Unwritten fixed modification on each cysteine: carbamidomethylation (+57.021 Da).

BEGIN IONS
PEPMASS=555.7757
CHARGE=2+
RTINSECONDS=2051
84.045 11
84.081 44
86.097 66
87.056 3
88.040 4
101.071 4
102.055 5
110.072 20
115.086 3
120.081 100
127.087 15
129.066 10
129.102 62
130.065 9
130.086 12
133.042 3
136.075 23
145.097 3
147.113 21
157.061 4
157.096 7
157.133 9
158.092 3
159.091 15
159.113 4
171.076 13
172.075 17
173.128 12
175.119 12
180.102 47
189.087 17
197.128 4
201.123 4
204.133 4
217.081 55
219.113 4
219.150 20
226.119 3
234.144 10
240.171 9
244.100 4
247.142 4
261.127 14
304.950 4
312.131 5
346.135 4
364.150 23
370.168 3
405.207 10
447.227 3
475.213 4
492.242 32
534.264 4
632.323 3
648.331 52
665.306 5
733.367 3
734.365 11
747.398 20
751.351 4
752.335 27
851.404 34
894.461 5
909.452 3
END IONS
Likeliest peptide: TDFVGVSGNSK
Match probability: 0.99
Close rivals: none close
PTMs: none | Elemental formula: C47H75N13O18 | Calculated mass: 1109.5353 Da | Precursor error: +1.4 ppm | Share of listed intensity explained: 49% | Bond coverage: 7 of 10 | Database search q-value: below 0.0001 | Protein's organism: Dreissena polymorpha | Observed mass: 1109.537 Da | Residues whose order the peaks leave open: T1-D2, G5-V6, G8-N9
Annotated peaks:
mz,ion
84.081,immonium K-NH3
87.056,immonium N
88.040,immonium D
120.081,immonium F
129.102,y1-H2O
130.086,y1-NH3
147.113,y1
189.087,a2
217.081,b2
234.144,y2
346.135,b3-H2O
364.150,b3
405.207,y4
475.213,y5-NH3
492.242,y5
648.331,y7
747.398,y8
894.461,y9

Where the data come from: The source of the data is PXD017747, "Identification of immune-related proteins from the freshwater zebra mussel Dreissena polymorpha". Organism of origin: Dreissena polymorpha. The digesting enzyme was trypsin. Spectra from Q Exactive HF.